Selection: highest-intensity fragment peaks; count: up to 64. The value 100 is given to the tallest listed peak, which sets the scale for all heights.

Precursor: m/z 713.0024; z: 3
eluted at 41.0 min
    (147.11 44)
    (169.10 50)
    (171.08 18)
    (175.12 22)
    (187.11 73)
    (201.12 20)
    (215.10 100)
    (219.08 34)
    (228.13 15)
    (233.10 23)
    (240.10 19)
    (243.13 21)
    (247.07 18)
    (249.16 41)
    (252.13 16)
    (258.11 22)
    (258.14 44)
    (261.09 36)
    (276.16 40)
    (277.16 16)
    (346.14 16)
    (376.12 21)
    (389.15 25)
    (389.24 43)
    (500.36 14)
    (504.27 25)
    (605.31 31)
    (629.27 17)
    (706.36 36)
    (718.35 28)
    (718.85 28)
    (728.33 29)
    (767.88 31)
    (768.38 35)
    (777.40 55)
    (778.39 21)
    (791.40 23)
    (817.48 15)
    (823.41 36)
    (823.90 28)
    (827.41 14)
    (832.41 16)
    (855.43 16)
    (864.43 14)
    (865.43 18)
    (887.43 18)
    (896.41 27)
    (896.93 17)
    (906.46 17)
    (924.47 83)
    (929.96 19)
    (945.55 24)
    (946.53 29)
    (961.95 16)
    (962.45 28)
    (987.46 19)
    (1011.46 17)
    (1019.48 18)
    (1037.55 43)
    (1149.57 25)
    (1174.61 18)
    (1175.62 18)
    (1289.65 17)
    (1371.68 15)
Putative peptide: VDMEQVM(ox)NHLFATTDLEK - firm, 99%
Elemental formula: C91H145N23O32S2
Error: -0.6 ppm
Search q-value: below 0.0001
Precursor neutral mass: 2135.985 Da
Stretches of unproven order: V1-D2, E4-Q5, M7-N8
Identified fragments:
    (147.11 44) <y1+>
    (169.10 50) <none>
    (171.08 18) <none>
    (175.12 22) <none>
    (187.11 73) <a2+>
    (201.12 20) <none>
    (215.10 100) <b2+>
    (219.08 34) <int. DM-CO>
    (228.13 15) <int. QV>
    (233.10 23) <int. ME-CO>
    (240.10 19) <int. EQ-H2O>
    (243.13 21) <int. LE>
    (247.07 18) <int. DM>
    (249.16 41) <none>
    (252.13 16) <none>
    (258.11 22) <int. EQ>
    (258.14 44) <y2-H2O+>
    (261.09 36) <int. ME>
    (276.16 40) <y2+>
    (277.16 16) <none>
    (346.14 16) <b3+>
    (376.12 21) <int. DME>
    (389.15 25) <int. MEQ>
    (389.24 43) <y3+>
    (500.36 14) <none>
    (504.27 25) <y4+>
    (605.31 31) <y5+>
    (629.27 17) <none>
    (706.36 36) <y6+>
    (718.35 28) <y12++>
    (718.85 28) <y12++ isotope>
    (728.33 29) <none>
    (767.88 31) <y13++>
    (768.38 35) <y13++ isotope>
    (777.40 55) <y7+>
    (778.39 21) <none>
    (791.40 23) <none>
    (817.48 15) <none>
    (823.41 36) <none>
    (823.90 28) <none>
    (827.41 14) <none>
    (832.41 16) <none>
    (855.43 16) <none>
    (864.43 14) <none>
    (865.43 18) <none>
    (887.43 18) <y15-H2O++>
    (896.41 27) <none>
    (896.93 17) <none>
    (906.46 17) <none>
    (924.47 83) <y8+>
    (929.96 19) <y16-CH4SO++>
    (945.55 24) <none>
    (946.53 29) <none>
    (961.95 16) <y16++>
    (962.45 28) <y16++ isotope>
    (987.46 19) <none>
    (1011.46 17) <none>
    (1019.48 18) <none>
    (1037.55 43) <y9+>
    (1149.57 25) <none>
    (1174.61 18) <y10+>
    (1175.62 18) <y10+ isotope>
    (1289.65 17) <none>
    (1371.68 15) <y12-CH4SO+>

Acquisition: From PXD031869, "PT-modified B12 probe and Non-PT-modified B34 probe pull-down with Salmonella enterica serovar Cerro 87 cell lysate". The sample under study is from Salmonella enterica subsp. enterica serovar Cerro. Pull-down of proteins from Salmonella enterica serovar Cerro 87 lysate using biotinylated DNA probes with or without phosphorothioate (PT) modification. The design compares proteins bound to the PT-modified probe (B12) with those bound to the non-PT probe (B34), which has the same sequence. Sample conditions: strain: Cerro 87; material: cell lysate pull-down; medium: LB; treatment: PT-modified DNA probe B12 pull-down. Proteolysis: trypsin. Run on Q Exactive.